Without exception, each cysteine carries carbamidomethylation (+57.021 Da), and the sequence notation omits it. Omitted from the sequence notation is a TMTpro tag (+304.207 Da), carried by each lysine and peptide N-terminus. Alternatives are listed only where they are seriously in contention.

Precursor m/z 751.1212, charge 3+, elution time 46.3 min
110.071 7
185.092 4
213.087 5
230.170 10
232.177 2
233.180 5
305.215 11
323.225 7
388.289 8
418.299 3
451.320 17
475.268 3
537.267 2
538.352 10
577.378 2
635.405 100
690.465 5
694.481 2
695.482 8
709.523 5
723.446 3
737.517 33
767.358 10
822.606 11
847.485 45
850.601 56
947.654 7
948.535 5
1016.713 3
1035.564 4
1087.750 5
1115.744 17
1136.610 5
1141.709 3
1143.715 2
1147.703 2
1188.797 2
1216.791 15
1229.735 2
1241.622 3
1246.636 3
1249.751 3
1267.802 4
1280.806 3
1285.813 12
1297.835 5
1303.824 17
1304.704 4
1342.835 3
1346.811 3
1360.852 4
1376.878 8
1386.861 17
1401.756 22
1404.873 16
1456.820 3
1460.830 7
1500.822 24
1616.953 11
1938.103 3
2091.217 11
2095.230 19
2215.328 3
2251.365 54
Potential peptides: {"KLPPATSTPDPSK": "99%"}
Calculated mass: 2250.3405 Da
Error: +0.6 ppm
Intensity explained: 66%
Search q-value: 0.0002
Protein match: SH3 domain-containing kinase-binding protein 1 (Sh3kbp1, Q925Q9)
Taxon: Rattus norvegicus
Order taken from the database: P4-A5, P9-D10
Labelled peaks: 451.320 y1, 538.352 y2, 635.405 y3, 847.485 y5, 948.535 y6, 1035.564 y7, 1136.610 y8, 1304.704 y10, 1401.756 y11, 737.517 b1, 850.601 b2, 947.654 b3, 1115.744 b5, 1216.791 b6, 1303.824 b7, 1404.873 b8, 1616.953 b10, 1285.813 b7-H2O, 1386.861 b8-H2O, 709.523 a1, 822.606 a2, 1087.750 a5, 1188.797 a6, 1376.878 a8, 185.092 int PS, 213.087 int PD, 305.215 cleaved tag

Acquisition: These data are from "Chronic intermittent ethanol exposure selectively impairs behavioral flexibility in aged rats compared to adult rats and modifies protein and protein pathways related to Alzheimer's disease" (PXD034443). The sample comes from Rattus norvegicus. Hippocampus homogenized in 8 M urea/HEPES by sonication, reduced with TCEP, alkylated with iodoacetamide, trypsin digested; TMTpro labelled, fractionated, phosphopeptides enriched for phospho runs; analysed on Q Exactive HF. Recorded for this sample: material: hippocampus; time: young adult (8 weeks old at start); tmt mix: ethanol gavage and water gavage rats; fraction: 13. Digestion of the proteins employed trypsin. Acquired on Q Exactive HF.